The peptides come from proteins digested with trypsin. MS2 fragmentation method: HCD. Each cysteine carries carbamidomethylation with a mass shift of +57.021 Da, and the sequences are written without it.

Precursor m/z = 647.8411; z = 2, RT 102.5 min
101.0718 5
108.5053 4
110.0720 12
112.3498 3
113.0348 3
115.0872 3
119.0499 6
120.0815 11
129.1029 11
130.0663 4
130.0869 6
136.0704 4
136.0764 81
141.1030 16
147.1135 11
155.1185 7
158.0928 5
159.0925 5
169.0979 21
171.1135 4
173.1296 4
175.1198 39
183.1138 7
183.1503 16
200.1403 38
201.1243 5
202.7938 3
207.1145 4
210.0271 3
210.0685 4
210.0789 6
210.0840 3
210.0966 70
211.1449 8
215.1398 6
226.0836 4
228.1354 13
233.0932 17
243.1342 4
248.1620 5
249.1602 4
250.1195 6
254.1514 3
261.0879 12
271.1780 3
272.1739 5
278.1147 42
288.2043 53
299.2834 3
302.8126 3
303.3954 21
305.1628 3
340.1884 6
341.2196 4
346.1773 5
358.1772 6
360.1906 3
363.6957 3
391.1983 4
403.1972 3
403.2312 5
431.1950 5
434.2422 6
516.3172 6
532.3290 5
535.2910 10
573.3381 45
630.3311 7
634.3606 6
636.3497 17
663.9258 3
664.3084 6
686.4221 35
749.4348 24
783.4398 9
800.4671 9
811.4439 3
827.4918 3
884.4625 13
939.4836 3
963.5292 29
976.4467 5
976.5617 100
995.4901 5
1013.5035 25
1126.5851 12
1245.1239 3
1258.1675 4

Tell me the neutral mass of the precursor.
First m/z − 1.00728, then × 2: 1293.668 Da.

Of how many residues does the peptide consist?
It has 11 residues.

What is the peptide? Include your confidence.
{"APIESYVTWTK": "99%"}

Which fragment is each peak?
129.1029 (y1-H2O), 130.0869 (y1-NH3), 136.0764 (immonium Y), 141.1030 (a2), 147.1135 (y1), 159.0925 (immonium W), 169.0979 (b2), 248.1620 (y2), 340.1884 (int PIE), 434.2422 (y3), 535.2910 (y4), 634.3606 (y5), 884.4625 (y7), 995.4901 (y8-H2O), 1013.5035 (y8), 1126.5851 (y9)

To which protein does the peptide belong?
IP20606p (CG33228-RA, B3DNG1), residues 66 to 76 (shared; other genes: 1).

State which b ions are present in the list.
b2.

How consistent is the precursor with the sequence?
Expected m/z 647.8375; deviation +5.5 ppm.